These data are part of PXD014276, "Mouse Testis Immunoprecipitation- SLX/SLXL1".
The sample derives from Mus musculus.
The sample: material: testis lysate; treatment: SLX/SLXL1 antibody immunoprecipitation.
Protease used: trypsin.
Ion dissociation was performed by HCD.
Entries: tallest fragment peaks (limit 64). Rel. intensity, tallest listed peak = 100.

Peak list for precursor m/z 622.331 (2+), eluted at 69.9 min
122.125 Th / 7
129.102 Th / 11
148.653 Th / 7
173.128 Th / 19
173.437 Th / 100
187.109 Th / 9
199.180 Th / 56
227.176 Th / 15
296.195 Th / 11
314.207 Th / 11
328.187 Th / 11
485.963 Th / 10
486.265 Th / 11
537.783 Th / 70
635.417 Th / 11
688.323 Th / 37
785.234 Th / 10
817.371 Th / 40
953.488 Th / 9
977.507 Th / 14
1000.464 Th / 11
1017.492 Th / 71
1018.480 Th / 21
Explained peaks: y4 = 486.265 | y6 = 688.323 | y7 = 817.371 | y9 = 1017.492 | b2 = 227.176 | b3 = 314.207 | y1-18 = 129.102 | y9-17 = 1000.464 | b3-18 = 296.195 | a2 = 199.180
Likeliest peptide: LLSLESDNQPK, 0.99
PTMs: none; Molecular formula: C53H90N14O20; Theoretical neutral mass: 1242.6456 Da; Bond coverage: 5 of 10; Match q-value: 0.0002; Protein: Coiled-coil domain-containing protein 73 (Ccdc73, Q8CDM4); Location: 1043-1053; Order taken from the database: S6-D7, N8-K11